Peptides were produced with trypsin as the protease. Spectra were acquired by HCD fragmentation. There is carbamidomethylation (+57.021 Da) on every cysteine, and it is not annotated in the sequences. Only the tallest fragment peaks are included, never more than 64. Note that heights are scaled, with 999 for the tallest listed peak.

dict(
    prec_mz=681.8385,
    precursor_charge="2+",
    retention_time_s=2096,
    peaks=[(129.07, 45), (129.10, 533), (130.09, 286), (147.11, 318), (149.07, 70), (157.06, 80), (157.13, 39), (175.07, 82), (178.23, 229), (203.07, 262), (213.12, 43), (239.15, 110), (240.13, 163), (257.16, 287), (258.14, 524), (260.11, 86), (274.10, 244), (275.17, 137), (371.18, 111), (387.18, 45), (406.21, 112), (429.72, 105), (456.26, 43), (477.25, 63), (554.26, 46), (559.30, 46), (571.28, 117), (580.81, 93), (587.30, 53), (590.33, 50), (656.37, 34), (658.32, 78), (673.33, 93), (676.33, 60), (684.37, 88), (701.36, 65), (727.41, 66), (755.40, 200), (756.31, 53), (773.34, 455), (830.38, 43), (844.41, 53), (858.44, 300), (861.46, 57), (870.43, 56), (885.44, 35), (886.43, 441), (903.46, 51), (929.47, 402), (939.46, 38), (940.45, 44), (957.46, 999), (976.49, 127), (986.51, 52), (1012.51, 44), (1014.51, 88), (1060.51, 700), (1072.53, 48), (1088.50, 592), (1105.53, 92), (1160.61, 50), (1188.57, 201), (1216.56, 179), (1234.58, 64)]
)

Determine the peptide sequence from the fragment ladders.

Precursor m/z = 681.8385, charge = 2+, neutral mass = 1361.662 Da.

From the C-terminus, the y series, with water plus one proton (19.018) as its origin:
y1 147.11: +128.09 = K
y2 275.17: +128.06 = Q
y3 406.21: +131.04 = M
y4 477.25: +71.04 = A
y5 590.33: +113.08 = L/I
y7 861.46: +271.13 = possibly D + R
y8 976.49: +115.03 = D
y10 1160.61: +184.12 = possibly A + L/I
Subtracting the last y ion from MH+: 202.06 = possibly A + M, or D + S

Take a proton (1.007) as the start and read the b series from the N-terminus:
b2 203.07: +202.06 = possibly A + M, or D + S
b3 274.10: +71.03 = A
b 658.32: +384.22 = an unread stretch
b 773.34: +115.02 = D
b 886.43: +113.09 = L/I
b 957.46: +71.03 = A
b 1088.50: +131.04 = M
b 1216.56: +128.06 = Q
Delta mass, final b ion to full peptide (MH+ minus water): 128.10 = K

Given the precursor mass, the b ion at 274.10 and the y ion at 976.49 break bonds that are 113.09 apart: L/I
Given the precursor mass, the b ion at 658.32 and the y ion at 861.46 break bonds that are 156.10 apart: R

The steps fix [gap 202.06]ALDRDLAMQK, where a mass stands for residues that they leave open. Leu and Ile weigh the same, so both are written L.

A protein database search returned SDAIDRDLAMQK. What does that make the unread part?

202.06 Da is SD, whose residues add up to 202.059.
The whole peptide comes to 1361.661 Da, against 1361.662 measured.

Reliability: 99%
Interpreted peaks: y(1)-18 (129.10) | y(1)-17 (130.09) | y(1) (147.11) | a(2) (175.07) | b(2) (203.07) | y(2)-18 (257.16) | y(2)-17 (258.14) | internal MQ (260.11) | b(3) (274.10) | y(2) (275.17) | y(3) (406.21) | internal AIDR (456.26) | y(4) (477.25) | y(10)^2 (580.81) | y(5) (590.33) | b(6) (658.32) | parent-17^2 (673.33) | b(7)-17 (756.31) | b(7) (773.34) | y(7) (861.46) | b(8) (886.43) | a(9) (929.47) | b(9)-18 (939.46) | b(9) (957.46) | y(8) (976.49) | a(10) (1060.51) | b(10) (1088.50) | y(10) (1160.61) | a(11) (1188.57) | b(11) (1216.56)